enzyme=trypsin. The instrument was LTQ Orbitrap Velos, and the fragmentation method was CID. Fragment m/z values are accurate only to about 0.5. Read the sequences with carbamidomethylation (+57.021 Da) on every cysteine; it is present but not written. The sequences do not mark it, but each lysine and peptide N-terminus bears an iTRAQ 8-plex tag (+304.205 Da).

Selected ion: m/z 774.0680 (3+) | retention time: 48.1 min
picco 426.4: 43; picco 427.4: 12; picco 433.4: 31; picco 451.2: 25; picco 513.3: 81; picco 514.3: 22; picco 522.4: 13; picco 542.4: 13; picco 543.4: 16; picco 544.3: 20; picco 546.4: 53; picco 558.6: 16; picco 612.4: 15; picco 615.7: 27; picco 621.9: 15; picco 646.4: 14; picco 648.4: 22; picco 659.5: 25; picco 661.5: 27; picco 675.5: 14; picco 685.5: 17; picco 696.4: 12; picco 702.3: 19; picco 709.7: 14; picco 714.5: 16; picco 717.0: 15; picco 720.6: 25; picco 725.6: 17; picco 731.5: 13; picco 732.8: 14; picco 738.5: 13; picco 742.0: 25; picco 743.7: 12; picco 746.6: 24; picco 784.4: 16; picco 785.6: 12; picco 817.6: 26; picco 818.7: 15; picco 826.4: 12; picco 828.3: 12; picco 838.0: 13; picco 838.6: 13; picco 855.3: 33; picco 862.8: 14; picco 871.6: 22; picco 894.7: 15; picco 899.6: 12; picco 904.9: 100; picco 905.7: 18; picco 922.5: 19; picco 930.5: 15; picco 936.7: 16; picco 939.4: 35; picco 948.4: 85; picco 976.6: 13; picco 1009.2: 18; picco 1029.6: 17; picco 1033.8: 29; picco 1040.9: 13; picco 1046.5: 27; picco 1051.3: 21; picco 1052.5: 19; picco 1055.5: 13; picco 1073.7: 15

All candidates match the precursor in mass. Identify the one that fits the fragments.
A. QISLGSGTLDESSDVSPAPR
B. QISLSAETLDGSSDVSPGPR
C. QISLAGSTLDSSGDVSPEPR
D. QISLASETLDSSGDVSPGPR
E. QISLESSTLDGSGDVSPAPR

Option D.

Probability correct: 99%
Peak identities:
mz,ion
426.4,y4
513.3,y5
612.4,y6
784.4,y8
871.6,y9
433.4,b1
546.4,b2
746.6,b4
817.6,b5
1033.8,b7
725.6,b11^2
855.3,b14^2
904.9,b15^2
948.4,b16^2
939.4,b16-H2O^2
1073.7,y11 or b19^2
427.4,y4+i
514.3,y5+i
818.7,b5+i